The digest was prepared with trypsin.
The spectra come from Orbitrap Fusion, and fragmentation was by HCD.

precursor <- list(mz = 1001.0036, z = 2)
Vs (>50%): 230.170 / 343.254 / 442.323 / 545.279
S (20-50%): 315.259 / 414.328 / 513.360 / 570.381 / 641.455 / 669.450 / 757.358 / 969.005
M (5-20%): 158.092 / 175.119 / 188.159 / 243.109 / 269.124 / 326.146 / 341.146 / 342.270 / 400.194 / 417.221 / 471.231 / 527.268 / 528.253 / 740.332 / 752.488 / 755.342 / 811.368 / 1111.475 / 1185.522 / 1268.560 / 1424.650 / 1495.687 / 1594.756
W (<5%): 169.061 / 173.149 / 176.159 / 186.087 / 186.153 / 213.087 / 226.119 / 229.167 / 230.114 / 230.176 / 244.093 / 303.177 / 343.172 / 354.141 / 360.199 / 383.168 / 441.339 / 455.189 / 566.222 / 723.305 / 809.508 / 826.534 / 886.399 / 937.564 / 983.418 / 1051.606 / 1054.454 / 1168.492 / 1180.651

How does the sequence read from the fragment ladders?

The precursor appears at m/z 1001.0036 with charge 2+; its neutral mass is 1999.993 Da.

y series (read from the C-terminus; start 19.018, water plus a proton):
y1 175.119: +156.101 = R
y2 303.177: +128.058 = Q
y3 360.199: +57.022 = G
y4 417.221: +57.022 = G
y5 545.279: +128.058 = Q
y7 757.358: +212.079 = possibly D + P
y8 886.399: +129.041 = E
y 1185.522: +299.123 = an unread stretch
MH+ - last y ion: 815.48 = an unread stretch

b series, N-terminal end first, starting from the mass of a proton (1.007):
b1 343.254: +342.247 = L/I with the terminal +229.16
b2 442.323: +99.069 = V
b3 513.360: +71.037 = A
b4 570.381: +57.021 = G
b5 669.450: +99.069 = V

Across the two ladders, b 669.450 to the complement of y 1185.522: 147.04 = M(+15.99)

So far the sequence reads [+229.1629]-LVAGVM[+15.9949]{299.123}E{212.079}QGGQR, with masses in place of the unread parts. L is written for L/I.

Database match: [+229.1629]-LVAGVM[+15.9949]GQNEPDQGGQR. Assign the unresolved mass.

- GQN: calculated 299.123, observed 299.123
- PD: calculated 212.080, observed 212.079
Whole peptide: calculated 1999.995 Da, measured 1999.993.

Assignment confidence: 0.99
Fragment matches:
- y1-NH3, 158.092
- y1, 175.119
- internal GQ, 186.087
- internal PD, 213.087
- intact tag, 230.170
- internal QN, 243.109
- internal NE, 244.093
- y2, 303.177
- a1, 315.259
- internal NEP, 341.146
- y3-NH3, 343.172
- b1, 343.254
- y3, 360.199
- y4-NH3, 400.194
- a2, 414.328
- y4, 417.221
- b2, 442.323
- internal PDQGG, 455.189
- b3, 513.360
- y5-NH3, 528.253
- y5, 545.279
- b4, 570.381
- a5, 641.455
- b5, 669.450
- y7-NH3, 740.332
- b6-CH4SO, 752.488
- y7, 757.358
- b7-CH4SO, 809.508
- y8, 886.399
- b8-CH4SO, 937.564
- p-CH4SO^2, 969.005
- y9-NH3, 983.418
- b9-CH4SO, 1051.606
- y10-NH3, 1111.475
- y11-NH3, 1168.492
- b10-CH4SO, 1180.651
- y11, 1185.522
- y12-CH4SO, 1268.560
- y14-CH4SO, 1424.650
- y15-CH4SO, 1495.687
- y16-CH4SO, 1594.756